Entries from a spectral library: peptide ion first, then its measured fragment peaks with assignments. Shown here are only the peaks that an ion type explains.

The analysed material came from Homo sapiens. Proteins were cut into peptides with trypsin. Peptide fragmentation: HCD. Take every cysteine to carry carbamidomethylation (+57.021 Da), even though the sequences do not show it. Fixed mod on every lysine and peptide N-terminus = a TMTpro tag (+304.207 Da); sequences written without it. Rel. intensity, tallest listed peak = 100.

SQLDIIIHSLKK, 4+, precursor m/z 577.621
110.071 37 immonium H
225.098 5 int. HS
229.118 5 int. LD
251.150 5 int. IH
305.216 7 cleaved tag
392.249 5 b(1)
407.604 15 y(5)^3
442.316 8 y(2)^2
451.321 16 y(1)
498.857 12 y(3)^2
502.294 3 b(2)-H2O
520.306 22 b(2)
542.374 52 y(4)^2
601.898 4 y(5)-H2O^2
610.903 45 y(5)^2
612.867 3 b(8)^2
633.385 8 b(3)
667.445 22 y(6)^2
723.985 5 y(7)^2
748.416 100 b(4)
770.485 3 int. HSLK
833.501 5 a(5)
861.500 51 b(5)
974.583 25 b(6)
1059.667 8 a(7)
1087.668 10 b(7)
How sure: 0.99